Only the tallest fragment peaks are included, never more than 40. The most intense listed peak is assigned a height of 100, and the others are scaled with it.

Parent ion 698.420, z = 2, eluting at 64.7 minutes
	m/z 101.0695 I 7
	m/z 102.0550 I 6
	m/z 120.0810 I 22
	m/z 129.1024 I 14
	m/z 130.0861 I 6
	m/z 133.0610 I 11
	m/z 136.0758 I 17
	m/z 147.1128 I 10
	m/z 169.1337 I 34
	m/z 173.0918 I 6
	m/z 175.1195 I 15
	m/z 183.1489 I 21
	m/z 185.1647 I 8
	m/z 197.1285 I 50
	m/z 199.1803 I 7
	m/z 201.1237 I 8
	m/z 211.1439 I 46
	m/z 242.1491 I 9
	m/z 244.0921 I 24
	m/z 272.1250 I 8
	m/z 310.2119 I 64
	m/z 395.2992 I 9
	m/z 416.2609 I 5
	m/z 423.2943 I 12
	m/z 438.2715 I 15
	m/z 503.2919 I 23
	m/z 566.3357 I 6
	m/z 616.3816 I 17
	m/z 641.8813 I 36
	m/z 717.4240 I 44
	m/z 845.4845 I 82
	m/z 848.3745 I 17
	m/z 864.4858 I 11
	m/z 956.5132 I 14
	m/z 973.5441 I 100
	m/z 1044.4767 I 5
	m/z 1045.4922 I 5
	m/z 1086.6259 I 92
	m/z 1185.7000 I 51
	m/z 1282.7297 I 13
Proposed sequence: IPVLQQTLSQLR, probability 99%
Modifications: none
Formula: C62H110N18O18
Calculated mass: 1394.8245 Da
Share of listed intensity explained: 81%
Bonds covered: 10 of 11
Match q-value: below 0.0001
Protein match: Rho-GTPase-activating protein 8 (SMACR_06590, A0A8S9A0T3)
Position in protein: 588-599
Organism: Sordaria macrospora
Measured neutral mass: 1394.825 Da
Assigned peaks: 175.12 y1 | 416.26 y3 | 503.29 y4 | 616.38 y5 | 717.42 y6 | 845.48 y7 | 973.54 y8 | 1086.63 y9 | 1185.70 y10 | 1282.73 y11 | 641.88 y11^2 | 211.14 b2 | 310.21 b3 | 423.29 b4 | 956.51 y8-17 | 183.15 a2 | 395.30 a4 | 169.13 internal PV-28 | 197.13 internal PV | 201.12 internal LS | 242.15 internal LQ | 438.27 internal PVLQ | 101.07 immonium Q

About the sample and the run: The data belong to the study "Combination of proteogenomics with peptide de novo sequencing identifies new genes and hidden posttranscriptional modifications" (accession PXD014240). The specimen is from Sordaria macrospora. Sample details: strain: R19027 (wild type); genotype: wild type; genome: PRJNA391581; material: mycelium; time: 7 days; medium: BMM liquid medium; method: trypsin digestion, pH 8. Digestion enzyme: trypsin.